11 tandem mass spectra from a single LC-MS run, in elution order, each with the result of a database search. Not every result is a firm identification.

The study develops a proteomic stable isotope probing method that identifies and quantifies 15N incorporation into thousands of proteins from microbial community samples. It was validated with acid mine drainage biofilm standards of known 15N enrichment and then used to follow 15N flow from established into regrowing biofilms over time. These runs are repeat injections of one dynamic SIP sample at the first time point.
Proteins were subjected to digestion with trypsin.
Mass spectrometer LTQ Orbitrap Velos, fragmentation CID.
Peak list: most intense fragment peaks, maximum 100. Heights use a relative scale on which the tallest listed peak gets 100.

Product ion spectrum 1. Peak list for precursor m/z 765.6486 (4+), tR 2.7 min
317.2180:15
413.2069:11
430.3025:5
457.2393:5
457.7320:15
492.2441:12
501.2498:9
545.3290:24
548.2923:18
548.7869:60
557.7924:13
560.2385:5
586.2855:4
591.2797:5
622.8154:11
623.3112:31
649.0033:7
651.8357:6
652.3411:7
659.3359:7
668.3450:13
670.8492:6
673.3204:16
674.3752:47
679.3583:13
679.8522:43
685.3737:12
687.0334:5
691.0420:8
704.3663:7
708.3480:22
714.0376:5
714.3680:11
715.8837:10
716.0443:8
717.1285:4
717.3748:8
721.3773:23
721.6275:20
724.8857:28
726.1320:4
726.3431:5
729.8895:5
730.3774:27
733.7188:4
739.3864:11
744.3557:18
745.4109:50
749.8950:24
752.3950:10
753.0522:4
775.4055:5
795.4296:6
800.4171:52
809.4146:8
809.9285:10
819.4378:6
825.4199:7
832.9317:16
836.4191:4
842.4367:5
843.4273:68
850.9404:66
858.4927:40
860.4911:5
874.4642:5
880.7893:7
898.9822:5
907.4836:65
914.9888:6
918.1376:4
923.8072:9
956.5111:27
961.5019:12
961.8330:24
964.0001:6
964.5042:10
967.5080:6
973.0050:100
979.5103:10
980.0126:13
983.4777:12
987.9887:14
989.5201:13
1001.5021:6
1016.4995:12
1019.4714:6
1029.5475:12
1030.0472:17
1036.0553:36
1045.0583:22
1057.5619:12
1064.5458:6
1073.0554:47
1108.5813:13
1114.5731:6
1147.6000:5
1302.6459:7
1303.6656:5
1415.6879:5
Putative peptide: SALQN[Deamidated]AASVASLMLTTEVMIADIPEKEPK as its M+1 isotope
Certainty: moderate
Other contenders: SALQ[Deamidated]NAASVASLMLTTEVMIADIPEKEPK as its M+1 isotope (very low)
Fragment annotation under the best match:
y17 2+: 973.0050
b9: 843.4273
y15 2+: 850.9404
y16 2+: 907.4836
y14 2+: 800.4171
y19 2+: 1073.0554
y13 2+: 749.8950
b8: 744.3557
y18 2+ 13C: 1030.0472
y20 2+: 1108.5813
b11-H2O: 983.4777
y18 2+: 1029.5475
y12 2+: 685.3737
y20 3+: 739.3864
y17-NH3 2+: 964.5042
b9-H2O: 825.4199
y17 3+: 649.0033
y19-NH3 2+: 1064.5458
b11: 1001.5021
y27 3+: 967.5080
b12: 1114.5731
y17-H2O 2+: 964.0001
y15-NH3 2+: 842.4367
y16-NH3 2+: 898.9822
b8-H2O: 726.3431
b6: 586.2855

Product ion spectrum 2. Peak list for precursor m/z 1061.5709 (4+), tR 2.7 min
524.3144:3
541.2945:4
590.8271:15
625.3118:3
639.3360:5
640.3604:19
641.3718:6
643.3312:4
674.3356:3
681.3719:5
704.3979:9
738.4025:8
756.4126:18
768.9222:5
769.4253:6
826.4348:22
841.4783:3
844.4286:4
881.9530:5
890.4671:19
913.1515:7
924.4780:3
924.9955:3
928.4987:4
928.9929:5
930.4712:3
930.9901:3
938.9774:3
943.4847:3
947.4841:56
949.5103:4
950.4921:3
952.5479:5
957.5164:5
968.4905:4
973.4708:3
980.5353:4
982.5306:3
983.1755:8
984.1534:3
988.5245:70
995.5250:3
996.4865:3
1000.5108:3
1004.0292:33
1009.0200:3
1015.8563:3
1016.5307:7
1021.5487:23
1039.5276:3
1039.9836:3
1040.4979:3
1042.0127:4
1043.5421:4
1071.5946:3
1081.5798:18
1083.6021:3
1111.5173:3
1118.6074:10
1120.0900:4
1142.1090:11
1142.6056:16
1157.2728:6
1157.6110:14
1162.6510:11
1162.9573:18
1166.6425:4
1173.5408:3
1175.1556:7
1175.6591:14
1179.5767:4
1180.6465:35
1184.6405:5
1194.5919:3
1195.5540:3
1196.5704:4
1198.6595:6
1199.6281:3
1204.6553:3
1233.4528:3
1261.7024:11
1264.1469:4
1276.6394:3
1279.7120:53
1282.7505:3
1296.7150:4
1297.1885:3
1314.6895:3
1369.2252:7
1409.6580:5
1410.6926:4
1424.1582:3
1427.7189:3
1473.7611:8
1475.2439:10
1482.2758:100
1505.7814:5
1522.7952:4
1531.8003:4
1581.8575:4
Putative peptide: IVSLDDLPVEVVPEPIMIYLINQDQ[Deamidated]PGVVGSVGTVLGTHK as its M+1 isotope
Certainty: high
Other contenders: n/a
Share of listed intensity explained: 67%
Fragment annotation:
y28 2+: 1482.2758
y28 3+: 988.5245
y19 2+: 947.4841
b12: 1279.7120
b11: 1180.6465
y20 2+: 1004.0292
y29 3+: 1021.5487
y17 2+: 826.4348
y18 2+: 890.4671
b7: 756.4126
b10: 1081.5798
y33 3+: 1162.9573
y22 2+ 13C: 1142.6056
b11-H2O: 1162.6510
b12-H2O: 1261.7024
y22 2+: 1142.1090
y15 2+: 704.3979
b7-H2O: 738.4025
y28-NH3 2+: 1473.7611
y26 3+: 913.1515
y26 2+: 1369.2252
y16 2+ 13C: 769.4253
y23 2+: 1198.6595
y16 2+: 768.9222
b9: 952.5479
y18-NH3 2+: 881.9530
y10-H2O: 980.5353
b6: 643.3312
y29-H2O 2+: 1522.7952
y29 2+: 1531.8003
y24 2+: 1264.1469
y20-NH3 2+: 995.5250
y19-NH3 2+: 938.9774
b6-H2O: 625.3118

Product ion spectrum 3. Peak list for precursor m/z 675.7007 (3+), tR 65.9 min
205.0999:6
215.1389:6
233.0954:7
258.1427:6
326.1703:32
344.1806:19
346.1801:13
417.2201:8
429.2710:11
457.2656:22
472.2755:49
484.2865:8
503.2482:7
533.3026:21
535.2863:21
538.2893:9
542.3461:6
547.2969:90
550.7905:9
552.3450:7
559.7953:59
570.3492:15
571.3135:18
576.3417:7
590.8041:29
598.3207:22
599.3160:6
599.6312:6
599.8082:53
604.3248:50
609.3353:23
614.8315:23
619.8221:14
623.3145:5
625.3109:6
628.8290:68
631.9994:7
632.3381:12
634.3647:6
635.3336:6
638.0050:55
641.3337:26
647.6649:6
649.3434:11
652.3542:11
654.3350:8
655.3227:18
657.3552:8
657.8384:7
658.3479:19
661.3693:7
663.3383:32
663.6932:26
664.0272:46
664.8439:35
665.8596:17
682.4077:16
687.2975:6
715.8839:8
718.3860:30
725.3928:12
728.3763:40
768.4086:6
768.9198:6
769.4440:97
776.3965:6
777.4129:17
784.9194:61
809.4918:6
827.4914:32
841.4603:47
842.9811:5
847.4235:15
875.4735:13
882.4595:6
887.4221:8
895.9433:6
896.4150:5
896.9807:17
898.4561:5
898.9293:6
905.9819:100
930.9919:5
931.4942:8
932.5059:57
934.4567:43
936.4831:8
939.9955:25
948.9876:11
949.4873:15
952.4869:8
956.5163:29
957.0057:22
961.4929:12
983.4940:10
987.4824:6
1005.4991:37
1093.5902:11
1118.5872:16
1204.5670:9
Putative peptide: LTEILKQ[Deamidated]Q[Deamidated]HYSPLPVEK
Certainty: very high
Other contenders: n/a
Share of listed intensity explained: 57% | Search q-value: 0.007
Fragment annotation:
y15 2+: 905.9819
y7: 769.4440
b9 2+: 547.2969
b10 2+: 628.8290
y13 2+: 784.9194
y8: 932.5059
y16 3+: 638.0050
y10 2+: 599.8082
y15 3+: 604.3248
y4: 472.2755
y14 2+: 841.4603
y12 2+: 728.3763
b3-H2O: 326.1703
b11-H2O 2+: 663.3383
b7: 827.4914
y10-H2O 2+: 590.8041
b16 2+: 939.9955
b4: 457.2656
y9 2+: 535.2863
b3: 344.1806
y11-H2O 2+: 655.3227
b13 2+: 777.4129
y15-H2O 2+: 896.9807
y6: 682.4077
b5: 570.3492
b10-H2O 2+: 619.8221
b15 2+: 875.4735
a4: 429.2710
b9: 1093.5902
b9-H2O 2+: 538.2893
b16-H2O 2+ 13C: 931.4942
b13-H2O 2+: 768.4086
y2-H2O: 258.1427
b2: 215.1389
b16-H2O 2+: 930.9919

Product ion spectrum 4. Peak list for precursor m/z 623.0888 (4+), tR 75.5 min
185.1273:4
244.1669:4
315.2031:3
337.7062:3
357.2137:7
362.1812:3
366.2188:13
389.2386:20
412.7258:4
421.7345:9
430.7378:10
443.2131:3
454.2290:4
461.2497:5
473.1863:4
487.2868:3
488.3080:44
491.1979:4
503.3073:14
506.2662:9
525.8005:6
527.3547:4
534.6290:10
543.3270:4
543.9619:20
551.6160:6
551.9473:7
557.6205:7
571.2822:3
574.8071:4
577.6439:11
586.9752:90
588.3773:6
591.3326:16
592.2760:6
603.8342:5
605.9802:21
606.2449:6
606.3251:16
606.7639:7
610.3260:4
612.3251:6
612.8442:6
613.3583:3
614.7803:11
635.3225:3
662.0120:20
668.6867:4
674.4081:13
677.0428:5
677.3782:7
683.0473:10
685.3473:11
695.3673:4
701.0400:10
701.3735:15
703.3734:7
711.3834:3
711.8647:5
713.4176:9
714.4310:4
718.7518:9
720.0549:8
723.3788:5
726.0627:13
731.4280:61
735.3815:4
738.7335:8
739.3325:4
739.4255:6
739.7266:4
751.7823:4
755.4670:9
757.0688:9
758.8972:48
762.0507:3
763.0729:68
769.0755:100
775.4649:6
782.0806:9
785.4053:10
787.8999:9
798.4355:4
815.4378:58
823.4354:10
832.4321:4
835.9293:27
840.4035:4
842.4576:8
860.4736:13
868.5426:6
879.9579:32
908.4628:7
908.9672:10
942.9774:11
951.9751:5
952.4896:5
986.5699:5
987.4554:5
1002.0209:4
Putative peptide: ALEEPLRQISHNAGLEGSVVLQ[Deamidated]K
Certainty: high
Other contenders: n/a
Share of listed intensity explained: 58% | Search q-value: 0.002
Fragment annotation:
y21 3+: 769.0755
b16 3+: 586.9752
y7: 731.4280
b15 2+: 815.4378
b14 2+: 758.8972
y4: 488.3080
b16 2+: 879.9579
b17 3+: 605.9802
b15 3+: 543.9619
y3: 389.2386
b20 3+ 13C: 701.3735
y6: 674.4081
y7 2+: 366.2188
y8: 860.4736
y20 3+: 726.0627
b18-H2O 2+: 942.9774
b17 2+ 13C: 908.9672
y8 2+: 430.7378
y19 3+: 683.0473
b20 3+: 701.0400
y8-H2O 2+: 421.7345
y7-H2O: 713.4176
b14 3+: 506.2662
y8-H2O: 842.4576
b21 3+: 738.7335
b17 2+: 908.4628
y7-H2O 2+: 357.2137
b9 2+: 525.8005
y14-NH3 2+: 711.8647
y16-NH3 2+: 832.4321
b2: 185.1273
y9 2+: 487.2868
y6 2+: 337.7062
b4: 443.2131

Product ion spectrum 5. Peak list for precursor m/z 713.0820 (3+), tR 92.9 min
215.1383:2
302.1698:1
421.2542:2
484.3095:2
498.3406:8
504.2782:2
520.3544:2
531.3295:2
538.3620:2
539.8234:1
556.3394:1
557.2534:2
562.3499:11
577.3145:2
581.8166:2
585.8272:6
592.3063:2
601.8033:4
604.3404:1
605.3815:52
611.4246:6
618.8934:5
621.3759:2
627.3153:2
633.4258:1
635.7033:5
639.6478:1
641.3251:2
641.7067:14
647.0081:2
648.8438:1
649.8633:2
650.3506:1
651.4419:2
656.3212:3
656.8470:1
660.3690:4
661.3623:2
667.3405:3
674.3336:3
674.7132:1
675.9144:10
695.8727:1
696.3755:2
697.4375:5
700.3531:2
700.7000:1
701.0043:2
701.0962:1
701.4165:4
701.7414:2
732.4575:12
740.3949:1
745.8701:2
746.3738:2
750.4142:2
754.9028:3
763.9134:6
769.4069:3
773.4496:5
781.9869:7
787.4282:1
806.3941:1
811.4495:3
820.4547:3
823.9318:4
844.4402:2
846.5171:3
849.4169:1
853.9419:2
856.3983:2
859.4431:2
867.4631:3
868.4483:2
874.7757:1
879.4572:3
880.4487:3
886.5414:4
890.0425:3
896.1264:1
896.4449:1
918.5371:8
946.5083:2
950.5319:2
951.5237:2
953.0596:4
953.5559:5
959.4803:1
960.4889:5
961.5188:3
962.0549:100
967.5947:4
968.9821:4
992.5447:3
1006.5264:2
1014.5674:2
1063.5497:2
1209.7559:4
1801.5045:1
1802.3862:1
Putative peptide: TISGSEVLNLRQ[Deamidated]QVLPLIR
Certainty: moderate
Other contenders: TISGSEVLNLRQQ[Deamidated]VLPLIR (very low)
Fragment annotation under the best match:
y17 2+: 962.0549
y17 3+: 641.7067
y12 2+: 732.4575
y9 2+: 562.3499
y11 2+: 675.9144
y4: 498.3406
y16 2+: 918.5371
y13 2+: 781.9869
y5: 611.4246
b11 2+: 585.8272
b14 2+: 763.9134
y10 2+: 618.8934
y17-H2O 2+ 13C: 953.5559
y8: 967.5947
y17-H2O 2+: 953.0596
y14 2+: 846.5171
b15 2+: 820.4547
b14-H2O 2+: 754.9028
b8-H2O: 769.4069
b7: 674.3336
b15-H2O 2+: 811.4495
b7-H2O: 656.3212
b2: 215.1383
b6-H2O: 557.2534
b11-NH3 2+: 577.3145
b12 2+: 650.3506
b8: 787.4282
b3: 302.1698

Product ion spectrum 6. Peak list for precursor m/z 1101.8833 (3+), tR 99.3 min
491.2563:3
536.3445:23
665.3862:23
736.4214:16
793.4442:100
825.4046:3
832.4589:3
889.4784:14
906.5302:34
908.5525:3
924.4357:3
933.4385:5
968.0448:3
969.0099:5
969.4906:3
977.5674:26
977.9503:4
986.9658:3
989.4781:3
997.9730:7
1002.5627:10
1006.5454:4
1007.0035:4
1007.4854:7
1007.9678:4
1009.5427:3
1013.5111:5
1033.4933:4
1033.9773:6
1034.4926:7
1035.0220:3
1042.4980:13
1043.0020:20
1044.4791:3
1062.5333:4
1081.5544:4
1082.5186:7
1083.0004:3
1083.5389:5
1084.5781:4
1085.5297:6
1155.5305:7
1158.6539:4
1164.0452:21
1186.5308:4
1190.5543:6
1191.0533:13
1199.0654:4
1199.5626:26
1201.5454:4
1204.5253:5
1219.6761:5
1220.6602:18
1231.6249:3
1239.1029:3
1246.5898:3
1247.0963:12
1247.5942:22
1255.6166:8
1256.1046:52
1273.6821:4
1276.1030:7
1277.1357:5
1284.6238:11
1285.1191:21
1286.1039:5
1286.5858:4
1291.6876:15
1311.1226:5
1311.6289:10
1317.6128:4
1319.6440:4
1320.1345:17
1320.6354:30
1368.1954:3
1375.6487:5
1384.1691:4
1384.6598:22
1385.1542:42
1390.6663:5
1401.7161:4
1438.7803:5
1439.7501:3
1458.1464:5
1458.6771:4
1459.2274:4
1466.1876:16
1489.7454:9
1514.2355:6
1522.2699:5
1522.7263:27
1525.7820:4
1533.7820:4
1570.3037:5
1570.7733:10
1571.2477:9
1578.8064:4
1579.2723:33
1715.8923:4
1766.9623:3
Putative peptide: LINLASAEGHPAQVMDMSFANQ[Deamidated]ALGAEYIIK
Certainty: moderate
Other contenders: LINLASAEGHPAQVMDMSFAN[Deamidated]QALGAEYIIK (very low)
Fragment annotation under the best match:
y7: 793.4442
b24 2+: 1256.1046
b27 2+ 13C: 1385.1542
y8: 906.5302
b30 2+: 1579.2723
b26 2+ 13C: 1320.6354
b29 2+: 1522.7263
y9: 977.5674
b23 2+: 1199.5626
y4: 536.3445
y5: 665.3862
b27 2+: 1384.6598
b24-NH3 2+: 1247.5942
b25 2+ 13C: 1285.1191
b22 2+: 1164.0452
b20 2+ 13C: 1043.0020
y11: 1220.6602
b26 2+: 1320.1345
y6: 736.4214
b28 2+: 1466.1876
y12: 1291.6876
b20 2+: 1042.4980
b23-NH3 2+: 1191.0533
b24-H2O 2+: 1247.0963
b25 2+: 1284.6238
b26-NH3 2+: 1311.6289
b30-NH3 2+: 1570.7733
b25-NH3 2+: 1276.1030
b19-H2O 2+: 997.9730
b22-NH3 2+: 1155.5305
b20-NH3 2+: 1033.9773
b23-H2O 2+: 1190.5543
b27-H2O 2+: 1375.6487
b18 2+: 933.4385
y24 2+: 1311.1226
b20-H2O 2+: 1033.4933
y14: 1525.7820
y12-H2O: 1273.6821
b18-H2O 2+: 924.4357
y23 2+: 1246.5898

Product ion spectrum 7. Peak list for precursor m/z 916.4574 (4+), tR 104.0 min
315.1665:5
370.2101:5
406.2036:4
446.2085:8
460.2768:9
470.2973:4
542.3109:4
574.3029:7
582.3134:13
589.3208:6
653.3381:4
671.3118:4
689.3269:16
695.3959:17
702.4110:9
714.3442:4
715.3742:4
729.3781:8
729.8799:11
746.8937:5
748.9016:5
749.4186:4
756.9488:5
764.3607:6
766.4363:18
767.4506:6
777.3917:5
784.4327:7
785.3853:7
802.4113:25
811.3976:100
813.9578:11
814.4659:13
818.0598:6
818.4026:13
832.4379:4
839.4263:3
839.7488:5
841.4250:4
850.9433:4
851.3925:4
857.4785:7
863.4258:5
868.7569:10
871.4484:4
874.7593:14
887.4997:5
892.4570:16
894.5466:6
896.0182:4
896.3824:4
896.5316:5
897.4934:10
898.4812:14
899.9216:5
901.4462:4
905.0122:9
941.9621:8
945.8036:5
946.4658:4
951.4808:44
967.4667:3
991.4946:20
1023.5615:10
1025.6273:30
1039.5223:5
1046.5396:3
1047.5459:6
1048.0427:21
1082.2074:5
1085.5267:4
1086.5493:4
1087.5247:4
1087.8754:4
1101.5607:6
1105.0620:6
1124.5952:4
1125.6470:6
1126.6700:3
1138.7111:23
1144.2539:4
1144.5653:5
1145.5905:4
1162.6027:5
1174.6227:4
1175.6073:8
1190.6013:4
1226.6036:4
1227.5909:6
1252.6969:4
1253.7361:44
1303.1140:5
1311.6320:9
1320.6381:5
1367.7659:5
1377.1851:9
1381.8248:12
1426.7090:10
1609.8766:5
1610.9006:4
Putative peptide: MAGIGGQGVVTASHILSN[Deamidated]GMVINGGESTLVPFFGSEK
Certainty: low
Other contenders: MAGIGGQ[Deamidated]GVVTASHILSNGMVINGGESTLVPFFGSEK (very low)
Fragment annotation under the best match:
y7: 811.3976
b22 2+: 1048.0427
b21 2+: 991.4946
y8-H2O: 892.4570
y9: 1023.5615
b30 2+: 1426.7090
b28-H2O 2+: 1311.6320
b29 2+: 1377.1851
b20 2+: 941.9621
b23 2+: 1105.0620
b22-NH3 2+: 1039.5223
b28 2+: 1320.6381
b16 2+: 746.8937
b26 2+: 1226.6036
y23-NH3 2+: 1190.6013
y10: 1124.5952
y16 2+: 841.4250
y6: 714.3442
y7 2+: 406.2036
b18-NH3 2+: 839.4263

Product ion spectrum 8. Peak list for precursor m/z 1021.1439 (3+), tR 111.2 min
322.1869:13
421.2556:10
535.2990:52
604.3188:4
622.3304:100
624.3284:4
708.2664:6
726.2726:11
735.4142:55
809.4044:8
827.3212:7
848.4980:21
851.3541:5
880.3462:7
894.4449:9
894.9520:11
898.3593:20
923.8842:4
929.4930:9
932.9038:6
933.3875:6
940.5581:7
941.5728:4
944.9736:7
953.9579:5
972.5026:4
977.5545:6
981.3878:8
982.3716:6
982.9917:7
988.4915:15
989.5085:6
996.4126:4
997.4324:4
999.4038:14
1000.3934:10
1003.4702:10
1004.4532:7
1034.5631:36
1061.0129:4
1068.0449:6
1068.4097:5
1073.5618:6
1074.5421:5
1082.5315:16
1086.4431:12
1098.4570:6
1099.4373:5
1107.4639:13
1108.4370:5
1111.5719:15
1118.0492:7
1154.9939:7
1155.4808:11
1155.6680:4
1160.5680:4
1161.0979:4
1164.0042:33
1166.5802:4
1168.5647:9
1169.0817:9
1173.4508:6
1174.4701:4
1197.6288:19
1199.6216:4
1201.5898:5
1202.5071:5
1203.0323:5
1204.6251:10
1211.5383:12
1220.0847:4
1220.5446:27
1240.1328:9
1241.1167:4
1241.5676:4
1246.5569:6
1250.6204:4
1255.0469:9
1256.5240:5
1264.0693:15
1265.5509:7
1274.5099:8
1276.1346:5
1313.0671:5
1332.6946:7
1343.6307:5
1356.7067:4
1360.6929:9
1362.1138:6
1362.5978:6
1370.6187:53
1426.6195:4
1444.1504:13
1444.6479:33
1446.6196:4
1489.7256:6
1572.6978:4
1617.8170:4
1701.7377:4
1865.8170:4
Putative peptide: Q[Deamidated]MSTNYTATSSTGLQEYYGEILSNVFR
Certainty: moderate
Other contenders: QMSTN[Deamidated]YTATSSTGLQEYYGEILSNVFR (very low)
Fragment annotation under the best match:
y5: 622.3304
y6: 735.4142
y4: 535.2990
y9: 1034.5631
b14: 1444.6479
y7: 848.4980
b8: 898.3593
y10: 1197.6288
y19 2+: 1082.5315
y17 2+: 988.4915
b9: 999.4038
y2: 322.1869
b10: 1086.4431
y15 2+ 13C: 894.9520
b6: 726.2726
b11-H2O: 1155.4808
y3: 421.2556
y11: 1360.6929
y15 2+: 894.4449
y21 2+: 1168.5647
y13 2+: 809.4044
b12: 1274.5099
b9-H2O: 981.3878
b7: 827.3212
b8-H2O: 880.3462
y20 2+: 1118.0492
y16 2+: 944.9736
y8: 977.5545
y12: 1489.7256
b6-H2O: 708.2664
b9-NH3: 982.3716
b11: 1173.4508
b12-H2O: 1256.5240
b14-H2O: 1426.6195
y13: 1617.8170
y5-H2O: 604.3188
b16: 1701.7377
b15: 1572.6978
y22-H2O 2+: 1241.1167

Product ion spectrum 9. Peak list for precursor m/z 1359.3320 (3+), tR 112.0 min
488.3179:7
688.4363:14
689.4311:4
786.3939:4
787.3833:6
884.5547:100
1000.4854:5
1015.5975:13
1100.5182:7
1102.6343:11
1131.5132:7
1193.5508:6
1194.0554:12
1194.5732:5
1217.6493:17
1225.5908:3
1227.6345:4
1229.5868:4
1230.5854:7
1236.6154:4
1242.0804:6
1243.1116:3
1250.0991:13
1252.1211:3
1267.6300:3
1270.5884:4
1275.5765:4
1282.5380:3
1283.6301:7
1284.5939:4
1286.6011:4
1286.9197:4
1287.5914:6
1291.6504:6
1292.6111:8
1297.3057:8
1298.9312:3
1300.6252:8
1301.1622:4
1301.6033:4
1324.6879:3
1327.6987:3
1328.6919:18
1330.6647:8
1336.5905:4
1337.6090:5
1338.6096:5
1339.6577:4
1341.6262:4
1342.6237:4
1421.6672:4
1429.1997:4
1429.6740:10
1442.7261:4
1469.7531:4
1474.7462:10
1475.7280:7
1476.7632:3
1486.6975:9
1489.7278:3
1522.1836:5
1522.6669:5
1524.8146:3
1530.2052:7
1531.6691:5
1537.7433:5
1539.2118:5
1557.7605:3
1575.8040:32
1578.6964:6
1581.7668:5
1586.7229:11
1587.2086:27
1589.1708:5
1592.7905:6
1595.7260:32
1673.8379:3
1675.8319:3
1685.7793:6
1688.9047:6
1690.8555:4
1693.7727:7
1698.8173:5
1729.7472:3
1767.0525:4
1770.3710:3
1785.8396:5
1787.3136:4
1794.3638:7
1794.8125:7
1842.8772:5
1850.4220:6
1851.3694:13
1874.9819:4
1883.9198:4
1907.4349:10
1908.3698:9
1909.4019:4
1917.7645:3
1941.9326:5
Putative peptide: ALPNM[Oxidation]AVMRPADANETLAAMDWITEQDSMPVSLILSR as its M+2 isotope
Certainty: low
Other contenders: ALPNMAVM[Oxidation]RPADANETLAAMDWITEQDSMPVSLILSR as its M+2 isotope (very low); ALPNMAVMRPADANETLAAM[Oxidation]DWITEQDSMPVSLILSR as its M+2 isotope (very low)
Fragment annotation under the best match:
y8: 884.5547
b29 2+: 1595.7260
y14: 1575.8040
b29-NH3 2+: 1587.2086
y12-NH3: 1328.6919
y11: 1217.6493
y6: 688.4363
b23 2+: 1250.0991
y9: 1015.5975
b22 2+ 13C: 1194.0554
y10: 1102.6343
b29-H2O 2+: 1586.7229
y13: 1474.7462
b27 2+: 1486.6975
b24 2+: 1300.6252
b12: 1283.6301
b21 2+: 1100.5182
y4: 488.3179
b31 2+: 1693.7727
b28 2+: 1530.2052
y15: 1688.9047
b22 2+: 1193.5508
b13-NH3 13C: 1338.6096
b13-NH3: 1337.6090
y28 2+: 1537.7433
b16: 1698.8173
b36-NH3 2+: 1941.9326
y16: 1874.9819
y12-H2O: 1327.6987

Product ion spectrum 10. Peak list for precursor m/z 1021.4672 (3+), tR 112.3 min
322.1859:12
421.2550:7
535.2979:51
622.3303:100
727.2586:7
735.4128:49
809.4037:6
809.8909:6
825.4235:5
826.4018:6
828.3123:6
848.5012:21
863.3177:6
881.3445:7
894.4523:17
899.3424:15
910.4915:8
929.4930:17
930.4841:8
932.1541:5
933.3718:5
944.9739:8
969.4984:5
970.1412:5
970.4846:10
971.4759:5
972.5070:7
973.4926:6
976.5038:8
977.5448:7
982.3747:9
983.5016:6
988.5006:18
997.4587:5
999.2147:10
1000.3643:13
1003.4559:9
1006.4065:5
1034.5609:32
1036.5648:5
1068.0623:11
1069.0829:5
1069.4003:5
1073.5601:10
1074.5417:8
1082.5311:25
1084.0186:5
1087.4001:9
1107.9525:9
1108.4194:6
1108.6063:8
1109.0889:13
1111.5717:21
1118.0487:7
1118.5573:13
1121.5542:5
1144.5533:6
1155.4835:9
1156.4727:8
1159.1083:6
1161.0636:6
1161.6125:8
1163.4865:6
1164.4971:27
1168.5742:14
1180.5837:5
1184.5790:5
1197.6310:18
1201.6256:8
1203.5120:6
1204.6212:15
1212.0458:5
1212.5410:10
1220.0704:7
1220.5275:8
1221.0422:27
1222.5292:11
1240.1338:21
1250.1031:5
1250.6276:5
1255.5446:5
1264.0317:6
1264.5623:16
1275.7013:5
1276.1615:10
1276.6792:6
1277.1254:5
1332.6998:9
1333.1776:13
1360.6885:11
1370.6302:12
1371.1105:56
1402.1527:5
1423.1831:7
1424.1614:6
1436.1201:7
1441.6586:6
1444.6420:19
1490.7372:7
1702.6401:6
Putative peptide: Q[Deamidated]MSTN[Deamidated]YTATSSTGLQEYYGEILSNVFR
Certainty: very high
Other contenders: n/a
Share of listed intensity explained: 40% | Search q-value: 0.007
Fragment annotation:
y5: 622.3303
y4: 535.2979
y6: 735.4128
y9: 1034.5609
y19 2+: 1082.5311
y7: 848.5012
y10: 1197.6310
y17 2+: 988.5006
y15 2+: 894.4523
b8: 899.3424
y21 2+: 1168.5742
y20 2+ 13C: 1118.5573
y2: 322.1859
y11: 1360.6885
b9-H2O: 982.3747
y16 2+: 944.9739
y20 2+: 1118.0487
y8: 977.5448
y3: 421.2550
b6: 727.2586
b7: 828.3123
y13 2+: 809.4037
y22 2+: 1250.1031

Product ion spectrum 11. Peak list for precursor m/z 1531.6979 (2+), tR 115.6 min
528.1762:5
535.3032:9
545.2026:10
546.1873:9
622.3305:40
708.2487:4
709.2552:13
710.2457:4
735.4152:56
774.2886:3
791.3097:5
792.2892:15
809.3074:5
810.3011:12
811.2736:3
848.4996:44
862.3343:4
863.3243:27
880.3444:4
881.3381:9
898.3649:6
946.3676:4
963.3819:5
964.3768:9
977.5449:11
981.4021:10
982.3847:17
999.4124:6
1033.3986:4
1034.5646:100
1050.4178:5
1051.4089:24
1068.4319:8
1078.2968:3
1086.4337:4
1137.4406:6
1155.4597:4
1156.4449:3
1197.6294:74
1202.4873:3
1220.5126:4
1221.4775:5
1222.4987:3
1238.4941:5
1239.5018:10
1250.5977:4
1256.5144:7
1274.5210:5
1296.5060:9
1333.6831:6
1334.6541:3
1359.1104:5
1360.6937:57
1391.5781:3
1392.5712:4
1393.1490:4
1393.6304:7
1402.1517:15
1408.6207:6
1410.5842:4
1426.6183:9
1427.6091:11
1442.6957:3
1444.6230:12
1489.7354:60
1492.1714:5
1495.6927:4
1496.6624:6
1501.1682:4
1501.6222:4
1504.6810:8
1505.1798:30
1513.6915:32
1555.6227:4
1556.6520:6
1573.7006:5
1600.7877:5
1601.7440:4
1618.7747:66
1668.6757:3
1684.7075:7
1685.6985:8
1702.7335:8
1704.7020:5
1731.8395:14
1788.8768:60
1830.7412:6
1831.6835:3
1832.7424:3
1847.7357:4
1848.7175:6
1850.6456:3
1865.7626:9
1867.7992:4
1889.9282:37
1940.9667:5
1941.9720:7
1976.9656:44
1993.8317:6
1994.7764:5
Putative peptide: QMSTN[Deamidated]YTATSSTGLQ[Deamidated]EYYGEILSNVFR
Certainty: high
Other contenders: n/a
Share of listed intensity explained: 72%
Fragment annotation:
y9: 1034.5646
y10: 1197.6294
y13: 1618.7747
y15: 1788.8768
y12: 1489.7354
y11: 1360.6937
y6: 735.4152
y7: 848.4996
y17: 1976.9656
y5: 622.3305
y16: 1889.9282
b9-NH3: 982.3847
y25 2+: 1402.1517
y14: 1731.8395
b6-NH3: 709.2552
b7-NH3: 810.3011
b14: 1444.6230
y8: 977.5449
b14-NH3: 1427.6091
b9-H2O: 981.4021
b5-H2O: 545.2026
y4: 535.3032
b8-NH3: 881.3381
b5-NH3: 546.1873
b17: 1865.7626
b14-H2O: 1426.6183
b10-H2O: 1068.4319
b16: 1702.7335
b16-NH3: 1685.6985
b12-H2O: 1256.5144
b16-H2O: 1684.7075
y25-NH3 2+: 1393.6304
b8: 898.3649
b9: 999.4124
b15-NH3: 1556.6520
y13-H2O: 1600.7877
b12: 1274.5210
b7-H2O: 809.3074
b10: 1086.4337
b11-H2O: 1155.4597
y22 2+: 1250.5977
y13-NH3: 1601.7440
b8-H2O: 880.3444
y25-H2O 2+: 1393.1490
b11-NH3: 1156.4449